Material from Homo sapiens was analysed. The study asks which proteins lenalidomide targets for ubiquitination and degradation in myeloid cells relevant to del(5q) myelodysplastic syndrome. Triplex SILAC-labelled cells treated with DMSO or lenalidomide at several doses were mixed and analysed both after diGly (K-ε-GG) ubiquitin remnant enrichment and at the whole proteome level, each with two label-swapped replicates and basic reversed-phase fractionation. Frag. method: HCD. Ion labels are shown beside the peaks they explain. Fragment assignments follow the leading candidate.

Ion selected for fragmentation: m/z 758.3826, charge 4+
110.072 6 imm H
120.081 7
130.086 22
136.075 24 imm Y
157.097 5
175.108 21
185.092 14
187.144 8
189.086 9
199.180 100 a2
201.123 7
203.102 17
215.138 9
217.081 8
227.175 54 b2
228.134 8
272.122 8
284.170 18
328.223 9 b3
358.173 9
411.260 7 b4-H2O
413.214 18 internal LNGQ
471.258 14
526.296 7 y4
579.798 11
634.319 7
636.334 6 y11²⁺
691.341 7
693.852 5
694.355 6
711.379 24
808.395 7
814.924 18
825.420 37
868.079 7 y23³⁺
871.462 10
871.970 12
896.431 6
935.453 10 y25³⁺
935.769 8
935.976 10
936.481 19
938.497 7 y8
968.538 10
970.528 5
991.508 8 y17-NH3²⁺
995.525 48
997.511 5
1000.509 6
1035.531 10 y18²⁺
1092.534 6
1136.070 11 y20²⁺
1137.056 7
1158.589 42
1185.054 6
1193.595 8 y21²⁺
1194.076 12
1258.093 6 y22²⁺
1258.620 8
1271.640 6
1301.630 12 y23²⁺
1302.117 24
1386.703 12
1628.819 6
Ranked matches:
1. ILTTSEDSNAQ(+0.98)EIKDIYGLNGQIEHKL (prob. 0.35)
2. ILTTSEDSNAQEIKDIYGLN(+0.98)GQIEHKL (prob. 0.30)
3. ILTTSEDSN(+0.98)AQEIKDIYGLNGQIEHKL (prob. 0.25)
Protein match: Lipid droplet-associated hydrolase (LDAH, Q9H6V9) | Residues: 94-120 | Measured neutral mass: 3029.501 Da